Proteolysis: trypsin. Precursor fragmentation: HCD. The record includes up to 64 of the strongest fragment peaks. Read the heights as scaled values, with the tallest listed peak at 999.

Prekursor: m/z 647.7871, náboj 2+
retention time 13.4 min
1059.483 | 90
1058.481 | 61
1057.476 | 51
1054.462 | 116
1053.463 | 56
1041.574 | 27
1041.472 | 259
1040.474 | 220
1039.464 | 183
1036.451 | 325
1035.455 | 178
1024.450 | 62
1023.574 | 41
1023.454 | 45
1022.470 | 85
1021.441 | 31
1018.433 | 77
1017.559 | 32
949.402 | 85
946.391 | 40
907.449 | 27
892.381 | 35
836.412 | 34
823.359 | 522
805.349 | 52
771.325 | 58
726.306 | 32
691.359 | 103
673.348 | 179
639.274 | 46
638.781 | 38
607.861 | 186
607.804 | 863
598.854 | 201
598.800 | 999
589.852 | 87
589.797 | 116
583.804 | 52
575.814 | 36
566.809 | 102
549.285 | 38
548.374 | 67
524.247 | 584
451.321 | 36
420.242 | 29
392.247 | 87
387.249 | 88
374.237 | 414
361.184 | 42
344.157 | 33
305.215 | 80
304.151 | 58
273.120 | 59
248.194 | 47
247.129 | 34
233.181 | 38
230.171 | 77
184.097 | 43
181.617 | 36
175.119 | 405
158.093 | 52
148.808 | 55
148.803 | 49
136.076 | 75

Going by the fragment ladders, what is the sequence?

With m/z 647.7871 and charge 2+, the precursor has a neutral mass of 1293.560 Da.

y ladder, starting at 19.018 for water plus a proton, read from the C-terminus:
y1 175.119: +156.101 = R
y? 361.184: +186.065 = perhaps W, or A + D, or E + G (order unknown)
y? 524.247: +163.063 = Y
y? 639.274: +115.027 = D
y? 726.306: +87.032 = S
y? 823.359: +97.053 = P
Remaining mass between the last y ion and MH+: 471.21 = S(+79.97) with the terminal +304.21

What the steps support is [+304.2071]-S[+79.9663]PSDY[186.065 Da]R; they leave the rest open.

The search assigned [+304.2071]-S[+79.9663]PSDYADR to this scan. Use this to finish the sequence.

186.065: AD, 186.064 by calculation
The peptide's calculated mass is 1293.556 Da.

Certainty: near certain
Assigned peaks:
m/z 175.119: y1 +R
m/z 361.184: y3 +AD
m/z 524.247: y4 +Y
m/z 639.274: y5 +D
m/z 726.306: y6 +S
m/z 823.359: y7 +P
m/z 771.325: b4
m/z 158.093: y1-NH3
m/z 273.120: y2-NH3
m/z 344.157: y3-NH3
m/z 805.349: y7-H2O
m/z 673.348: b4-H3PO4
m/z 836.412: b5-H3PO4
m/z 907.449: b6-H3PO4
m/z 1022.470: b7-H3PO4
m/z 598.800: parent-H3PO4++
m/z 638.781: parent-H2O++
m/z 136.076: immonium Y
m/z 305.215: cleaved tag